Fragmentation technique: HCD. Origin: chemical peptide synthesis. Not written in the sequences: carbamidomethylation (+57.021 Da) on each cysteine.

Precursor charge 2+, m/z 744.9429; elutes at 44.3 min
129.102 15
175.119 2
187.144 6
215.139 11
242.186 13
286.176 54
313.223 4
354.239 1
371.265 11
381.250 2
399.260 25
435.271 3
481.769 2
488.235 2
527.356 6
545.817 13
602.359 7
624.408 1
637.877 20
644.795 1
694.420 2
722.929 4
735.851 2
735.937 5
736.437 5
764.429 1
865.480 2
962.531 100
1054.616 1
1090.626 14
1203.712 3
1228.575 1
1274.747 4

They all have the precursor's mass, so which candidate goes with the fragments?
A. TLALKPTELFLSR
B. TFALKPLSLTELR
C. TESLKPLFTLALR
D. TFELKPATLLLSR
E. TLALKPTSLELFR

E; TLALKPTSLELFR.

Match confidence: 0.99
Fragment matches: 175.119 y1, 187.144 a2, 215.139 b2, 242.186 int(LK), 286.176 b3, 313.223 int(ALK), 371.265 a4, 381.250 b4-H2O, 399.260 b4, 435.271 y3, 481.769 y8++, 527.356 b5, 545.817 y9++, 602.359 y10++, 624.408 b6, 637.877 y11++, 694.420 y12++, 735.937 prec-H2O++, 736.437 prec-H2O++ isotope, 764.429 y6, 865.480 y7, 962.531 y8, 1054.616 b10, 1090.626 y9, 1203.712 y10, 1274.747 y11